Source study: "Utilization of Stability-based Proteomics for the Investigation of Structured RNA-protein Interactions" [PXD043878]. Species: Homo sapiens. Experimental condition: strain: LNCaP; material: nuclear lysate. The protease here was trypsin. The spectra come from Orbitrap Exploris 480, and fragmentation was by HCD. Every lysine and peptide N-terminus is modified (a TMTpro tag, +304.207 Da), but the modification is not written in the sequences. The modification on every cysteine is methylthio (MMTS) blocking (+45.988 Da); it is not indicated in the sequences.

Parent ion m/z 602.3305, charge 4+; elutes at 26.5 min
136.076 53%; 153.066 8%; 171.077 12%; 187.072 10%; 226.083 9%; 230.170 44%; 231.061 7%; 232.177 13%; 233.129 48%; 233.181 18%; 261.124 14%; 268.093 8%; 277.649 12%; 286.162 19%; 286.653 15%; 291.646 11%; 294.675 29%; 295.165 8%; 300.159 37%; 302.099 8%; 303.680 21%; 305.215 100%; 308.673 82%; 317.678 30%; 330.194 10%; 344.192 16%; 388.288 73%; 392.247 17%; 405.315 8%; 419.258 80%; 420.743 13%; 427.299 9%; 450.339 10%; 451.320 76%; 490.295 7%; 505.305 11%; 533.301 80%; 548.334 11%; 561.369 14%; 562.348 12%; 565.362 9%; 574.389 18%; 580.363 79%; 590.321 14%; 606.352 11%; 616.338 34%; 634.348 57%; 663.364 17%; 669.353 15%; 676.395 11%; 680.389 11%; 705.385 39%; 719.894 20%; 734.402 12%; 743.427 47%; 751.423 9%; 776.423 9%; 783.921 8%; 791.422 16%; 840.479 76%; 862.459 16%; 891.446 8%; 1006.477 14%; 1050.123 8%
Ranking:
#1 NNTAADDKQPYEK (99%)
Modifications: only the fixed ones | Elemental formula: C86[13C]21H171N21[15N]6O34 | Theoretical neutral mass: 2405.3008 Da | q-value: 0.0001 | Protein match: High mobility group protein B1 (HMGB1, P09429) | Taxon: Homo sapiens | Stretches of unproven order: none
Identified fragments:
305.215  tag ion
533.301  b2
419.258  b1
580.363  y2
451.320  y1
840.479  y4
634.348  b3
136.076  Imm-Y
233.129  internal-PY-28
743.427  y3
705.385  b4
616.338  b3-18
719.894  b8(2+)
663.364  y12(3+)
791.422  internal-DDKQ
1006.477  b7
561.369  internal-KQ
261.124  internal-PY
420.743  y4(2+)
562.348  y2-18
734.402  internal-ADDK
548.334  internal-DK
676.395  internal-DKQ
606.352  a3
505.305  a2
187.072  internal-AD
776.423  b5
302.099  internal-ADD
783.921  b9(2+)
891.446  b6
231.061  internal-DD